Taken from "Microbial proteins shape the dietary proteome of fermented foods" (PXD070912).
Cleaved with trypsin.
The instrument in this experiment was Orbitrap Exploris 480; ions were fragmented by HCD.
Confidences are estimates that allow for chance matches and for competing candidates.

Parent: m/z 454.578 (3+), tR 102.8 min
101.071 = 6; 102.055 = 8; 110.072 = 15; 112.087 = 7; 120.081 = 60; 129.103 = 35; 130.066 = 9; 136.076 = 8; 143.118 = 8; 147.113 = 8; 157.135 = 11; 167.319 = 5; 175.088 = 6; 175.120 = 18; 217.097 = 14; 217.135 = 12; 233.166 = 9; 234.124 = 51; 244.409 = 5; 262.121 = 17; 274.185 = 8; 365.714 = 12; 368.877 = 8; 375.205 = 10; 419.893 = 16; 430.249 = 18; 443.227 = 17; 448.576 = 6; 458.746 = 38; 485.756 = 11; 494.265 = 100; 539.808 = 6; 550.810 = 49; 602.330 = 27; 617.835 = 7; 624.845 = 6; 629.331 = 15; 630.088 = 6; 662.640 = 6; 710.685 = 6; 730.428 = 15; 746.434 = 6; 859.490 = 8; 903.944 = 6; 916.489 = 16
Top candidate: NFLAGEKDNVVR [99%]
Modifications: none
Monoisotopic mass: 1360.7099 Da
Bond coverage: 7 of 11
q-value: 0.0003
Residues whose order the peaks leave open: N1-F2, G5-E6, D8-V10
Fragment ions:
494.265	y9^2
120.081	F immonium
234.124	a2
550.810	y10^2
458.746	y8^2
602.330	y5
175.120	y1
262.121	b2
916.489	y8
730.428	y6
365.714	y6^2
485.756	y9-NH3^2
375.205	b3
102.055	E immonium
274.185	y2
112.087	R-NH3 immonium
448.576	precursor-H2O^3